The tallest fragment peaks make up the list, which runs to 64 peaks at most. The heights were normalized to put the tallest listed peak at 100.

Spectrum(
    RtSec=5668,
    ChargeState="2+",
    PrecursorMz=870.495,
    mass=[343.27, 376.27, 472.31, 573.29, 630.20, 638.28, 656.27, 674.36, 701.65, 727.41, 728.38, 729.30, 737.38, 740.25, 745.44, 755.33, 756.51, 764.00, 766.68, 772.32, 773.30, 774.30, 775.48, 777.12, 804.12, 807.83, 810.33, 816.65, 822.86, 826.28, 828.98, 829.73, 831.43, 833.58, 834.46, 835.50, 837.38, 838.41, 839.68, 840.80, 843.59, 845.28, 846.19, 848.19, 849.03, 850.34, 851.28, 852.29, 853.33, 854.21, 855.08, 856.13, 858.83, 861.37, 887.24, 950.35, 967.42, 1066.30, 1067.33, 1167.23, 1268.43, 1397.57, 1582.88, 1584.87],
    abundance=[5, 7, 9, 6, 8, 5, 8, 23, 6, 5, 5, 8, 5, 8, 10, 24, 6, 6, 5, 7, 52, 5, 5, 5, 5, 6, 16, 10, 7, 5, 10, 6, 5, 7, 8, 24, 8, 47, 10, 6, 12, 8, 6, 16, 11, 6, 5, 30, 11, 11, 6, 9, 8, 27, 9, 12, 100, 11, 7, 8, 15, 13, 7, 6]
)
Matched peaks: 967.42 y9 | 773.30 y7 or b5 | 852.29 b6-18 | 861.37 p-18(2+) | 755.33 b5-18 or y7-18 | 674.36 b4 | 1268.43 y12 | 1397.57 y13 | 950.35 y9-17 | 745.44 a5 | 472.31 b2 | 656.27 b4-18 | 573.29 b3 | 343.27 b1
Peptide candidates:
#1 [+229.1629]-IETTVPPSGLNLNR - probable
Modifications: a TMT 6/10/11-plex tag on the N-terminus | Molecular formula: C73[13C]4H131N20[15N]O24 | Calculated monoisotopic mass: 1738.9780 Da | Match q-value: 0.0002 | Source protein: DNA (cytosine-5)-methyltransferase 1 (DNMT1, P26358) | Protein positions: 531-544 | Precursor neutral mass: 1738.975 Da | Order taken from the database: P6-R14

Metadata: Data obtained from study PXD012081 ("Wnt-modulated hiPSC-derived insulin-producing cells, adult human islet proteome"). Species sampled: Homo sapiens. Sample conditions: run type: fraction series; material: hiPSC-derived pancreatic endocrine cells and adult pancreatic islets (mixed in TMT pool); extract: basic pH reversed-phase peptide fraction. The proteins were cleaved with trypsin. Data were collected with CID fragmentation on Orbitrap Fusion. The fragment scans are low resolution (about ±0.5 m/z).